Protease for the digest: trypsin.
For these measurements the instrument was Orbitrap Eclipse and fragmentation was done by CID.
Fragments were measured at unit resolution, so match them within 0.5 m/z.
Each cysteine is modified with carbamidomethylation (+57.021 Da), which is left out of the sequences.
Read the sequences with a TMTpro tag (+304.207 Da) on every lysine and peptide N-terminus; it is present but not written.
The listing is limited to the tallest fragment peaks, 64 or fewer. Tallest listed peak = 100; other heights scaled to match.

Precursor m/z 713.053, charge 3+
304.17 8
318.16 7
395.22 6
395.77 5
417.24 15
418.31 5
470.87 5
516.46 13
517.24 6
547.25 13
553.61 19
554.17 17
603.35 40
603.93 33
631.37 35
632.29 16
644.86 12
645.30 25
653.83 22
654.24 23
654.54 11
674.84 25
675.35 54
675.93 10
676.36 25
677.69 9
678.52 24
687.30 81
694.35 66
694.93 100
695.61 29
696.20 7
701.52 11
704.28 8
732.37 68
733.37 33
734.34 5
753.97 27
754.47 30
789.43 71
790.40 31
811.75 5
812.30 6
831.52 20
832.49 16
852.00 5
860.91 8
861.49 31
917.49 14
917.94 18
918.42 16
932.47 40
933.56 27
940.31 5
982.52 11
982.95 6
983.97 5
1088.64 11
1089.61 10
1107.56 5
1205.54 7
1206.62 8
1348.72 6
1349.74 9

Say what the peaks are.
y2 +ER = 304.17; y3 +I = 417.24; y5 +DV = 631.37; y6 +T = 732.37; y7 +V = 831.52; y8 +T = 932.47; y9²⁺ +V = 516.46; y10 +G = 1088.64; y12 +PY = 1348.72; y12²⁺ = 675.35; b5 = 789.43; b5²⁺ = 395.22; b8²⁺ +PYG = 554.17; b9 +V = 1205.54; b9²⁺ = 603.35; b10²⁺ +T = 654.24; b12²⁺ +VT = 753.97; b14²⁺ +DV = 860.91; b15²⁺ +I = 917.94; b10-H2O²⁺ = 644.86; b11-H2O²⁺ = 694.35; b14-H2O²⁺ = 852.00; y3 13C = 418.31; y5 13C = 632.29; y6 13C = 733.37; b5 13C = 790.40; y8 13C = 933.56

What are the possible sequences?
1) AEGNLPYGVTVTDVIER [99%]

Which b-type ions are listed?
b5, b8, b9, b10, b12, b14 and b15.

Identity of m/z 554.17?
m/z 554.17 is assigned as b8²⁺, that is, the first 8 residues (AEGNLPYG), charge 2+.